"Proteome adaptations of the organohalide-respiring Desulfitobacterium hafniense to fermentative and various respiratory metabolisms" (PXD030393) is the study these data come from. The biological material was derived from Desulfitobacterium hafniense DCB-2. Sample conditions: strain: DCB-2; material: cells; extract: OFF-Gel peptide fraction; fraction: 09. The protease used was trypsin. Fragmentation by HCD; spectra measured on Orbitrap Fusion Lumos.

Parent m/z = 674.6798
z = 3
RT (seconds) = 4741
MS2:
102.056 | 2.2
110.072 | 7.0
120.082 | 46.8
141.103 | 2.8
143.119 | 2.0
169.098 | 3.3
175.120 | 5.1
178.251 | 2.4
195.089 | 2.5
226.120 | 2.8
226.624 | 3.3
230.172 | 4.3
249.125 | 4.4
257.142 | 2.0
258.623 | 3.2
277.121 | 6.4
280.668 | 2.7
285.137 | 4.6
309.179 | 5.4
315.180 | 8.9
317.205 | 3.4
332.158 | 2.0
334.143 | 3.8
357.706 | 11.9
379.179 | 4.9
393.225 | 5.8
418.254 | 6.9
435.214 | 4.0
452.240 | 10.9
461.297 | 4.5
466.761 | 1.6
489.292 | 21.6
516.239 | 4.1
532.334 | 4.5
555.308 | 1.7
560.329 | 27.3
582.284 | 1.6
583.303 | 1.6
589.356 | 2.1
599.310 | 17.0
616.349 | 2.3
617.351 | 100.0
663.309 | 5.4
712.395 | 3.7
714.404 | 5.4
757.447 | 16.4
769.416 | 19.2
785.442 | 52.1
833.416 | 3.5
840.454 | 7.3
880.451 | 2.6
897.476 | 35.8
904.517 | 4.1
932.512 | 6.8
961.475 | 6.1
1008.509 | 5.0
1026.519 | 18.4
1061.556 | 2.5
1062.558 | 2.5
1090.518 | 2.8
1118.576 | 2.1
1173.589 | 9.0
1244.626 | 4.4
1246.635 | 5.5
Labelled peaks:
* 175.120 = y1 +R
* 379.179 = y3 +GM(ox)
* 516.239 = y4 +H
* 258.623 = y4++
* 663.309 = y5 +F
* 332.158 = y5++
* 833.416 = y7 +GI
* 961.475 = y9 +GA
* 1090.518 = y10 +E
* 317.205 = b1 +(tmt)-S
* 418.254 = b2 +T
* 489.292 = b3 +A
* 560.329 = b4 +A
* 617.351 = b5 +G
* 714.404 = b6 +P
* 785.442 = b7 +A
* 932.512 = b8 +F
* 1061.556 = b9 +E
* 1118.576 = b10 +G
* 1246.635 = b12 +AG
* 315.180 = y3-CH4SO
* 452.240 = y4-CH4SO
* 226.624 = y4-CH4SO++
* 599.310 = y5-CH4SO
* 712.395 = y6-CH4SO
* 769.416 = y7-CH4SO
* 840.454 = y8-CH4SO
* 897.476 = y9-CH4SO
* 1026.519 = y10-CH4SO
* 1173.589 = y11-CH4SO
* 1244.626 = y12-CH4SO
* 461.297 = a3
* 532.334 = a4
* 589.356 = a5
* 757.447 = a7
* 904.517 = a8
* 141.103 = internal PA-CO
* 169.098 = internal PA
* 195.089 = internal HG
* 226.120 = internal AGP
* 249.125 = internal FE-CO
* 257.142 = internal FH-CO
* 277.121 = internal FE
* 285.137 = internal FH
* 334.143 = internal FEG
* 102.056 = imm. E
* 110.072 = imm. H
* 120.082 = imm. F
* 230.172 = intact tag
* 1062.558 = b9 isotope
Leading candidate: (tmt)-STAAGPAFEGAGIFHGM(ox)R (0.99)
PTMs: a TMT 6/10/11-plex tag on the N-terminus and oxidation on M17; Chemical formula: C86[13C]4H137N24[15N]O26S; Monoisotopic mass: 2020.9992 Da; Cleavages seen: 16 of 17; Protein's organism: Desulfitobacterium hafniense; Observed mass: 2021.018 Da